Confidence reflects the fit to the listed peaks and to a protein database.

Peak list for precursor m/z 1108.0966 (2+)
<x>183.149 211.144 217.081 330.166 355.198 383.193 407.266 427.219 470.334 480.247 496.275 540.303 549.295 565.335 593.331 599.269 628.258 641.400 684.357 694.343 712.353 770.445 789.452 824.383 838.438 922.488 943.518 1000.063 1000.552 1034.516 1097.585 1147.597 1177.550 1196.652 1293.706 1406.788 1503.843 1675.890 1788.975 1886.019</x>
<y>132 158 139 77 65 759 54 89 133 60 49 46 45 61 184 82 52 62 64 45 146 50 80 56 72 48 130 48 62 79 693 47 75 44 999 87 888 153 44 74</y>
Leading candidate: SELPLD(cam)PLPVPTEEGNPLLK
Posterior probability: 0.90
Not ruled out: none
Mods: carbamidomethylation on D6; Elemental formula: C100H163N23O33; Monoisotopic mass: 2214.1784 Da; Species: Homo sapiens; Precursor neutral mass: 2214.179 Da; Stretches of unproven order: S1-E2, P11-E13, G15-N16, P17-K20
Assignments:
m/z 183.15: int. LP-CO
m/z 211.14: int. LP
m/z 217.08: b2
m/z 330.17: b3
m/z 383.19: int. PLD(cam)
m/z 407.27: int. PLPV
m/z 427.22: b4
m/z 470.33: y4
m/z 480.25: int. PLD(cam)P
m/z 496.28: int. LPLD(cam)
m/z 540.30: b5
m/z 549.30: y10++
m/z 593.33: int. PLD(cam)PL
m/z 628.26: int. PTEEGN
m/z 641.40: y6
m/z 684.36: a6
m/z 694.34: b6-H2O
m/z 712.35: b6
m/z 770.45: y7
m/z 922.49: b8
m/z 943.52: y17++
m/z 1000.06: y18++
m/z 1097.59: y10
m/z 1196.65: y11
m/z 1293.71: y12
m/z 1406.79: y13
m/z 1503.84: y14
m/z 1675.89: y15
m/z 1788.98: y16
m/z 1886.02: y17

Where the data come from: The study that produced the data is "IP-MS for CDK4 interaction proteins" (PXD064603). Sample species: Homo sapiens. Recorded for this sample: strain: HEK-293T; material: cells; genotype: Flag-CDK4 overexpression; treatment: anti-Flag immunoprecipitation; time: 48 h after transfection; extract: Flag M2-agarose pull-down, SDS-PAGE. Digestion protease: trypsin. The fragmentation method was HCD, and the measurements were made on Orbitrap Fusion Lumos.